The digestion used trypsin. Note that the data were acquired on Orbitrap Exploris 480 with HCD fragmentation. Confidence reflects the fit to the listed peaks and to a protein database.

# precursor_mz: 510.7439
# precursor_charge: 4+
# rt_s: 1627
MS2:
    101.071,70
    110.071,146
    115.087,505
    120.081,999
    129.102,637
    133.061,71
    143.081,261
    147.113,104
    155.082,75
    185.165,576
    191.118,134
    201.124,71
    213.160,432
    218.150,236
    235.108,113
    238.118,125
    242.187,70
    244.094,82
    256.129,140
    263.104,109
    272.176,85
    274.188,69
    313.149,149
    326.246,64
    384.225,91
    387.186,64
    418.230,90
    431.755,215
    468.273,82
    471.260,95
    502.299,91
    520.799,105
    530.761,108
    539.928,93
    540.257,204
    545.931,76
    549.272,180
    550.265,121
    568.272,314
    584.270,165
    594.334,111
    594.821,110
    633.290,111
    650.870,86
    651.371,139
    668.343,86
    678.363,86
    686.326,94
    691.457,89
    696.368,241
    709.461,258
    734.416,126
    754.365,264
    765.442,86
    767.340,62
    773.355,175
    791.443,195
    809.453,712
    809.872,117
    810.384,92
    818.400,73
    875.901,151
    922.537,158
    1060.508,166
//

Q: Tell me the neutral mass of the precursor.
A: The expression (m/z − 1.00728) × 4 evaluates to 2038.946 Da.

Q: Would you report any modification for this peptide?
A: None.

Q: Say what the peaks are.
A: 147.11: y1 +K | 218.15: y2 +A | 418.23: y4 +AE | 549.27: y5 +M | 686.33: y6 +H | 773.36: y7 +S | 387.19: y7^2 | 1060.51: y10 +SSI | 530.76: y10^2 | 668.34: y12^2 +FK | 754.37: y14^2 +GD | 818.40: y15^2 +Q | 545.93: y15^3 | 875.90: y16^2 +D | 584.27: y16^3 | 633.29: y17^3 +F | 143.08: b2 +AA | 129.10: y1-H2O | 201.12: y2-NH3 | 809.87: y15-NH3^2 | 115.09: a2 | 101.07: Q immonium | 110.07: H immonium | 120.08: F immonium

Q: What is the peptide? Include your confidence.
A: AAFDQGDFKSSISHMAEAK
Chance of being right: 99%

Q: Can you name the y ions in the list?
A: y1, y2, y4, y5, y6, y7, y10, y12, y14, y15, y16 and y17.

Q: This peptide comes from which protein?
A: Tetratricopeptide TPR_2 repeat protein (Amuc_1240, B2URI0), residues 535 to 553.

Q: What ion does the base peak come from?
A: That's F immonium at m/z 120.081, in other words the immonium ion of phenylalanine.

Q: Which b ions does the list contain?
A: b2.